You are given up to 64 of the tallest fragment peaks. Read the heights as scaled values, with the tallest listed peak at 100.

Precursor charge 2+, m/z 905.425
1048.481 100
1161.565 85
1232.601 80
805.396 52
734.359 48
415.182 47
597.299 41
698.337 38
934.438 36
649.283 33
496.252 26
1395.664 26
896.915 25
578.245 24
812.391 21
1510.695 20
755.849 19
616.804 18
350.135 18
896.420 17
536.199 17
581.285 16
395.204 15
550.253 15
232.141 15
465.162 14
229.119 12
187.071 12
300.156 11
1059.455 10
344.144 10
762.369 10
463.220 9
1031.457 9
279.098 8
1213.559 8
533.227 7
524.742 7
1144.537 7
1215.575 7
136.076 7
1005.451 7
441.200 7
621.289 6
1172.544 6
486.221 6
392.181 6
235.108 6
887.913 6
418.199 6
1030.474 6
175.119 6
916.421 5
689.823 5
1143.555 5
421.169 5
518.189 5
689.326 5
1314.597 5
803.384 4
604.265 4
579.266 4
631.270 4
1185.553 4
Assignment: ADIDYALNEAHTTYGR
Match probability: 99%
Formula: C78H116N22O28
Monoisotopic mass: 1808.8329 Da
Matched intensity: 92%
Backbone bonds with an ion: 14 of 15
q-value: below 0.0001
Protein's organism: Cellulophaga lytica
Order taken from the database: A1-D2
Fragment matches:
  175.119 y1
  232.141 y2
  395.204 y3
  496.252 y4
  597.299 y5
  734.359 y6
  805.396 y7
  934.438 y8
  1048.481 y9
  524.742 y9²⁺
  1161.565 y10
  581.285 y10²⁺
  1232.601 y11
  616.804 y11²⁺
  1395.664 y12
  698.337 y12²⁺
  1510.695 y13
  755.849 y13²⁺
  812.391 y14²⁺
  187.071 b2
  300.156 b3
  415.182 b4
  578.245 b5
  649.283 b6
  762.369 b7
  1005.451 b9
  1213.559 b11
  1314.597 b12
  916.421 y8-H2O
  1030.474 y9-H2O
  1031.457 y9-NH3
  1143.555 y10-H2O
  1144.537 y10-NH3
  1215.575 y11-NH3
  689.326 y12-H2O²⁺
  689.823 y12-NH3²⁺
  803.384 y14-H2O²⁺
  631.270 b6-H2O
  1059.455 b10-NH3
  550.253 a5
  621.289 a6
  1185.553 a11
  896.420 parent-H2O²⁺
  896.915 parent-NH3²⁺
  229.119 int DI
  235.108 int YA
  279.098 int DY
  344.144 int DID
  350.135 int DYA
  392.181 int IDY
  463.220 int IDYA
  136.076 imm(Y)

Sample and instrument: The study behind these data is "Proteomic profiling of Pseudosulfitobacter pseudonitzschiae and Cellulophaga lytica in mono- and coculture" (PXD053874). The study's record names Cellulophaga lytica and Pseudosulfitobacter pseudonitzschiae. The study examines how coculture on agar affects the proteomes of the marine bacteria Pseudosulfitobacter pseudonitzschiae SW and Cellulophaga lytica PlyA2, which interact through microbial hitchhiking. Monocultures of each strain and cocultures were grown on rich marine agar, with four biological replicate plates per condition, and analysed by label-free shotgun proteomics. Experimental condition: material: cells from agar colonies; medium: RMAR agar (1.2% agar). Protease for the digest: trypsin. Note that the data were acquired on Orbitrap Exploris 480 with HCD fragmentation.